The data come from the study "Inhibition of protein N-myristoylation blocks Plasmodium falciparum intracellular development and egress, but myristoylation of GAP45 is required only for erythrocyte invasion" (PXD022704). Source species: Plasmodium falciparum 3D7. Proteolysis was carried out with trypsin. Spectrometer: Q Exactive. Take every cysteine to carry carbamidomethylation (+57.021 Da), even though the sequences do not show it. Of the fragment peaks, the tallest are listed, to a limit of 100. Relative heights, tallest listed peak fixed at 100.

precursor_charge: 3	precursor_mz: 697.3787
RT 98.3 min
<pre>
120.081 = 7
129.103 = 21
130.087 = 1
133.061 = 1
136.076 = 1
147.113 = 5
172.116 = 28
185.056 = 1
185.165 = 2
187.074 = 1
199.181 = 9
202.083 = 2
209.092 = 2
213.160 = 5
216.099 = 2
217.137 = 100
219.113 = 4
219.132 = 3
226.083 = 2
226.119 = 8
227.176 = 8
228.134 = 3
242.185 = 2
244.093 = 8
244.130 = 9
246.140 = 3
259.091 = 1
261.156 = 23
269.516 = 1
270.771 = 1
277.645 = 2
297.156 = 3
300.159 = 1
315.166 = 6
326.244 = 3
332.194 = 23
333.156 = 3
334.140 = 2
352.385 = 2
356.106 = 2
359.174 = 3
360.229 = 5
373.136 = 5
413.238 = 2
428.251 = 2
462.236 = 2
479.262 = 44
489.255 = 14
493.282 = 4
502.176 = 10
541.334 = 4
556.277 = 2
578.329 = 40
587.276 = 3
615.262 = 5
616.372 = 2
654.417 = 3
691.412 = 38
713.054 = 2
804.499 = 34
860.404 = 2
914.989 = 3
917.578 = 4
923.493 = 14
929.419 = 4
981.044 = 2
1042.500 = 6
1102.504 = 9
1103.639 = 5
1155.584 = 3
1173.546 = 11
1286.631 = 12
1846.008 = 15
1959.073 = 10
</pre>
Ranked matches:
1) MINEEELKDAIILVFANK: near certain, 99%
Molecular formula: C94H156N22O29S
Mass error: +0.6 ppm
Matched intensity: 82%
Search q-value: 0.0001
Taxon: Plasmodium falciparum
Order taken from the database: E4-L7
Peaks accounted for:
217.137: a2
479.262: y4
578.329: y5
691.412: y6
804.499: y7
261.156: y2
332.194: y3
129.103: y1-H2O
1846.008: y16
923.493: y16^2
1286.631: b11
1173.546: b10
1959.073: y17
502.176: internal NEEE
1102.504: b9
244.130: y2-NH3
199.181: internal II-CO
244.093: internal NE
227.176: internal II
120.081: imm. F
315.166: y3-NH3
373.136: internal NEE
213.160: internal LV
147.113: y1
360.229: internal LVF
1103.639: y10
219.113: internal FA
917.578: y8
326.244: internal ILV
228.134: internal IN
914.989: y16-NH3^2
333.156: internal FAN
359.174: b3
587.276: b10^2
428.251: internal LKDA
216.099: internal NE-CO
616.372: y11^2
226.083: internal NE-H2O
462.236: y4-NH3
413.238: internal DAII
185.165: internal LV-CO
242.185: internal LK
130.087: y1-NH3
259.091: internal EE